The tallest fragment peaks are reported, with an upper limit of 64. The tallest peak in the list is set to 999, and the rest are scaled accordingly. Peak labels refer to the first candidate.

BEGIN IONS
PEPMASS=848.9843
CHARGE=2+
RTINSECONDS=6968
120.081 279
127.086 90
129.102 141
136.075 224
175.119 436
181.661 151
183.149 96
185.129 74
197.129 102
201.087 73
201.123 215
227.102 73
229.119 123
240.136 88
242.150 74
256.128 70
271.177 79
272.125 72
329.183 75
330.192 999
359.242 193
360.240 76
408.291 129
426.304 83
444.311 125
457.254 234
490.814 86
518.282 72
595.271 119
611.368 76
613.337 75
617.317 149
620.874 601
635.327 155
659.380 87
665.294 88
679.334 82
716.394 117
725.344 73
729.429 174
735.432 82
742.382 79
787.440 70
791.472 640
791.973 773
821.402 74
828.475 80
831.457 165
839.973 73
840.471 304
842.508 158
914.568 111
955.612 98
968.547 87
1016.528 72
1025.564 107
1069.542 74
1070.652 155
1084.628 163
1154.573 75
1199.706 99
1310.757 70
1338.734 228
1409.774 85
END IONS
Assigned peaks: y1 175.119 | y3 359.242 | y7 729.429 | y8 842.508 | y9 955.612 | y10 1084.628 | y11 2+ 620.874 | y14 2+ 791.472 | b2 229.119 | b5 613.337 | b6 742.382 | b8 968.547 | b9 1025.564 | b12 1338.734 | b13 1409.774 | y2-NH3 271.177 | b6-NH3 725.344 | a2 201.123 | prec-H2O 2+ 839.973 | prec-NH3 2+ 840.471 | int. GIA 242.150 | int. AEA 272.125 | y14 2+ iso1 791.973
Peptide: DILDREILGIAEAIR, almost certain, 99%
Mods: none; Calculated mass: 1695.9519 Da; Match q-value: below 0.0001

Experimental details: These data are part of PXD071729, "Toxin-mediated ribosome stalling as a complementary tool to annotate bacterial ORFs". The sample derives from Mycobacterium tuberculosis H37Rv. The enzyme used for digestion was trypsin. The peptides were measured on Orbitrap Eclipse.